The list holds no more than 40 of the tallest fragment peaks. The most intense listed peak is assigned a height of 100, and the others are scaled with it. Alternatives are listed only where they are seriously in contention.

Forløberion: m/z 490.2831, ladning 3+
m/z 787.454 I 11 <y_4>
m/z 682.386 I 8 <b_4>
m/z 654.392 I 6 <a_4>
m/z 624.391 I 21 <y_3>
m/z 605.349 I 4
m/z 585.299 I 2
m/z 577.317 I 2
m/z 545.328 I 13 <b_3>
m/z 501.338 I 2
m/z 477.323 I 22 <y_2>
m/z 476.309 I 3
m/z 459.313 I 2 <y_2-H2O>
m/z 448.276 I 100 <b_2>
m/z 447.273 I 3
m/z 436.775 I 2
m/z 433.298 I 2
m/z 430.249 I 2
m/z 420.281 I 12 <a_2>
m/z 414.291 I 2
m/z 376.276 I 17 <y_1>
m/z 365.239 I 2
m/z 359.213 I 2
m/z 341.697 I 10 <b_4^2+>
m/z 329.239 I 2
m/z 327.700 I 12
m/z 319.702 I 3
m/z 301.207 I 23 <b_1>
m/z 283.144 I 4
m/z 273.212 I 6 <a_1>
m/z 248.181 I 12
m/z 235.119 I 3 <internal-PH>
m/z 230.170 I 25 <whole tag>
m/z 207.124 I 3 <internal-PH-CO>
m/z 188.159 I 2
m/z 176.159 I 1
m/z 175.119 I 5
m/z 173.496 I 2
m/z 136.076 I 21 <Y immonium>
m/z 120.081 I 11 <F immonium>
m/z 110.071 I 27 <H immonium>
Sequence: [+229.1629]-AFPHYFTK[+229.1629]
Certainty: near certain
Formula: C67[13C]8H107N13[15N]2O15
Intensity explained: 83%
Cleavages seen: 7 of 7
Organism: Sus scrofa
Neutral mass: 1467.827 Da
Stretches of unproven order: none

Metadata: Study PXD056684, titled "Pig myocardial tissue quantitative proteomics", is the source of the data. Sample from Sus scrofa domesticus. Experimental condition: strain: Large White; material: myocardial tissue. The digesting enzyme was trypsin. The fragmentation method was HCD, and the measurements were made on Orbitrap Fusion.